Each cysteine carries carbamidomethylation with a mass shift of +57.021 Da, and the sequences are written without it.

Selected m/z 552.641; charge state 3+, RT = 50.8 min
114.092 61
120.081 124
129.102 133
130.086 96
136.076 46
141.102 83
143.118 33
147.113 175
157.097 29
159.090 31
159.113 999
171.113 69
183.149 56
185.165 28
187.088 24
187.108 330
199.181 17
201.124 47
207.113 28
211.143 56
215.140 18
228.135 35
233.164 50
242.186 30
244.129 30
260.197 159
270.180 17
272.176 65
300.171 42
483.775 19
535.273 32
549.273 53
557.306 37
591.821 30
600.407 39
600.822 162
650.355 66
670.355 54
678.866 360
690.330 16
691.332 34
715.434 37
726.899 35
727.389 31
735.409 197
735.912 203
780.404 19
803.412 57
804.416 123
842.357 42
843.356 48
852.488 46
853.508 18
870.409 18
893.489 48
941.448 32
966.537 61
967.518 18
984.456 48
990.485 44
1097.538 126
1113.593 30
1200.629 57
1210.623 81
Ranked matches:
* SVIGVSFNHDLNIIK 99%
Mods: none; Matched intensity: 73%; Bonds covered: 11 of 14; Protein: Fatty acid synthase (PSYICH_LOCUS3221, A0A9P0G9W7); Location: 1062-1076; Measured neutral mass: 1654.901 Da
Interpreted peaks: y1 147.113, y2 260.197, y5 600.407, y6 715.434, y7 852.488, y8 966.537, y8++ 483.775, y9 1113.593, y9++ 557.306, y10 1200.629, y10++ 600.822, y11++ 650.355, y12++ 678.866, y13++ 735.409, b2 187.108, b8 804.416, y1-H2O 129.102, y1-NH3 130.086, y2-H2O 242.186, y10-H2O++ 591.821, y12-NH3++ 670.355, y13-NH3++ 726.899, a2 159.113, internal IG-CO 143.118, internal GV 157.097, internal IG 171.113, internal LN 228.135, internal GVS 244.129, internal VIG 270.180, imm F 120.081, y13++ isotope 735.912

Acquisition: Source species: Psylliodes chrysocephalus. The sample: material: whole body, adult females (pool of 4). Digested with trypsin. Fragment spectra were generated by HCD and measured on Q Exactive.